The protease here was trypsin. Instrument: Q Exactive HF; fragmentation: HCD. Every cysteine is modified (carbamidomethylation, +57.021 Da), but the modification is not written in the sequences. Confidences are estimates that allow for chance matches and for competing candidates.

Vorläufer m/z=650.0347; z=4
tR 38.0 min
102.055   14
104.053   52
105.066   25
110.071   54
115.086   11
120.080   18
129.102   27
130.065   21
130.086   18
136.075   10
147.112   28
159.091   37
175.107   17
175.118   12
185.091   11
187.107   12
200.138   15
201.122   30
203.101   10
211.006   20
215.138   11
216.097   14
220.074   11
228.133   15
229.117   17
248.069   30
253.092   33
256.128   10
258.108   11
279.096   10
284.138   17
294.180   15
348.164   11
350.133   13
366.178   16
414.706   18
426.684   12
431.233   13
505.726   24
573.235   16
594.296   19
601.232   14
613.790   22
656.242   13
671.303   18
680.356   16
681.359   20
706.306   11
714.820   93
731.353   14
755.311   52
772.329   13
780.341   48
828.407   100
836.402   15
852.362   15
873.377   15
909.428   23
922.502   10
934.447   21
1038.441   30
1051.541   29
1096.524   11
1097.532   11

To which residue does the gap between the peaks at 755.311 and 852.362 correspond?
That is a gap of 97.051, so it matches proline (P) (residue mass 97.053).

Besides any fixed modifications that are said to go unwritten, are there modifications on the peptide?
No, none to report.

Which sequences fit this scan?
VSMGHGGEPWMSDFNHPHYQAGR, 99%

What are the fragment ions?
y1: 175.118
y4: 431.233
y5: 594.296
y6: 731.353
y6^2: 366.178
y7: 828.407
y7^2: 414.706
y10^2: 613.790
y11^2: 671.303
y12^2: 714.820
y13^2: 780.341
y14^2: 873.377
b2: 187.107
b8: 755.311
b9: 852.362
b9^2: 426.684
b10: 1038.441
y12-NH3^2: 706.306
internal PW: 284.138
internal SDF: 350.133
immonium E: 102.055
immonium M: 104.053
immonium H: 110.071
immonium F: 120.080
immonium Y: 136.075
immonium W: 159.091

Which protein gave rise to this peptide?
Cytosolic non-specific dipeptidase-like isoform X1 (LOC116307316, A0A6P8J1E9, Actinia tenebrosa), residues 378 to 400.

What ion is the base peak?
The ion y7 accounts for m/z 828.407: the last 7 residues (PHYQAGR), charge 1+.

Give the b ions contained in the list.
b2, b8, b9 and b10.

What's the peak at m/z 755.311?
For m/z 755.311, the assignment is b8: the first 8 residues (VSMGHGGE), charge 1+.